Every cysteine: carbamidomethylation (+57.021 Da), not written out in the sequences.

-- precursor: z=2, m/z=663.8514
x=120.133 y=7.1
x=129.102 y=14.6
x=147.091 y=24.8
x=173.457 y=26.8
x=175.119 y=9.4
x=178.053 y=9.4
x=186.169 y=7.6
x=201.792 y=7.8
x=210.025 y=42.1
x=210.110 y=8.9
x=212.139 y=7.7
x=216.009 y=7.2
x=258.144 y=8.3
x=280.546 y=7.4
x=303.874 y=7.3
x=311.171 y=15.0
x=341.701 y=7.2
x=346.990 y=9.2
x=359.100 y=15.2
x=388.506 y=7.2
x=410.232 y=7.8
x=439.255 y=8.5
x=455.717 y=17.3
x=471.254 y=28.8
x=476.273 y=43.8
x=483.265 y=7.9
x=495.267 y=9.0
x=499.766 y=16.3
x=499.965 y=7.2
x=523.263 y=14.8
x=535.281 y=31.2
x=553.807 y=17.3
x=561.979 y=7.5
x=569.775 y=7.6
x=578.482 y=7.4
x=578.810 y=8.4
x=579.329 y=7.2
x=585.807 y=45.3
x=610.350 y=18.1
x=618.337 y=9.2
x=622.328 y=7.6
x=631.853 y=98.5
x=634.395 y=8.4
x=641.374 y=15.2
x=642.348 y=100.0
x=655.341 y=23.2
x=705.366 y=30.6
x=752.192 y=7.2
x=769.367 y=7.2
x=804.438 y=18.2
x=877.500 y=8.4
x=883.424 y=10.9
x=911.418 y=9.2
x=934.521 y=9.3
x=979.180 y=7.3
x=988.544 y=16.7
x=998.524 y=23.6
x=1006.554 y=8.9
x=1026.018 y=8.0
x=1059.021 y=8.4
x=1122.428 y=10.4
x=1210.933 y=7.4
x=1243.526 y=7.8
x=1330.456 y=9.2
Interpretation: (carb)-ITAGHVM(ox)AGAIAR [very likely]
Formula: C55H95N19O17S | Explained intensity: 45% | Bonds covered: 8 of 12 | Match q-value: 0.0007 | Organism: Dehalococcoides mccartyi | Precursor neutral mass: 1325.688 Da
Fragment ions:
175.119 → y(1) +R
705.366 → y(7)
804.438 → y(8) +V
471.254 → y(9)^2 +H
998.524 → y(10) +G
499.766 → y(10)^2
535.281 → y(11)^2 +A
585.807 → y(12)^2 +T
258.144 → b(2) +(carb)-IT
523.263 → b(5) +AGH
622.328 → b(6) +V
769.367 → b(7) +M(ox)
641.374 → y(7)-CH4SO
877.500 → y(9)-CH4SO
439.255 → y(9)-CH4SO^2
934.521 → y(10)-CH4SO
553.807 → y(12)-CH4SO^2
311.171 → b(3)-H2O
129.102 → a(1)
495.267 → a(5)
631.853 → precursor-CH4SO^2
655.341 → precursor-NH3^2

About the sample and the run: Species of origin: Dehalococcoides mccartyi CBDB1. The study examines how the proteome and the lysine acetylome of the organohalide-respiring bacterium Dehalococcoides mccartyi strain CBDB1 change across growth phases when it grows on 1,2,3-trichlorobenzene. Triplicate cultures were harvested in exponential and stationary phase. A second experiment also covered the inoculum and a control culture without electron acceptor, alongside transcript quantification of reductive dehalogenase genes. Recorded for this sample: strain: CBDB1; material: cells; medium: carbonate-buffered synthetic medium with acetate, hydrogen and 1,2,3-trichlorobenzene. Enzyme used for proteolysis: trypsin.